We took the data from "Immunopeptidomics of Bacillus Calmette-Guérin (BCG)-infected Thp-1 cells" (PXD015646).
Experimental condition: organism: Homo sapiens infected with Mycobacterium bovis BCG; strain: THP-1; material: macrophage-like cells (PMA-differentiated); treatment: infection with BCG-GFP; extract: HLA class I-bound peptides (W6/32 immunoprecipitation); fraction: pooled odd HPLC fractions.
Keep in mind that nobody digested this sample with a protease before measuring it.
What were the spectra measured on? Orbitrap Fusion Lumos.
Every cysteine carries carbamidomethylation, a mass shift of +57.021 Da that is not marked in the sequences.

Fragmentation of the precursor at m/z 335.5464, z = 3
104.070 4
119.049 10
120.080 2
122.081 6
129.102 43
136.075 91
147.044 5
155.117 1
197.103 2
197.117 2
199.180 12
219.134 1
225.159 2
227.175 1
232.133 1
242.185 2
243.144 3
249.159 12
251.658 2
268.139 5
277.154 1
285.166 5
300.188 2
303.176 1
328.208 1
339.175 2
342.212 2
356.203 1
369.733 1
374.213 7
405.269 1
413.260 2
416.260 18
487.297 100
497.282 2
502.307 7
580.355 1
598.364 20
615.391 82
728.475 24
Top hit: LYILKAGRA, probability 0.80; YILKAGRAL, probability 0.10
Neutral mass: 1003.617 Da
Identified fragments, taking the likeliest candidate:
- 303.176: y3
- 374.213: y4
- 502.307: y5
- 251.658: y5 2+
- 615.391: y6
- 728.475: y7
- 277.154: b2
- 285.166: y3-H2O
- 356.203: y4-H2O
- 243.144: y5-NH3 2+
- 598.364: y6-NH3
- 249.159: a2
- 199.180: int(IL-CO)
- 227.175: int(IL)
- 242.185: int(LK)
- 413.260: int(KAGR)
- 136.075: imm(Y)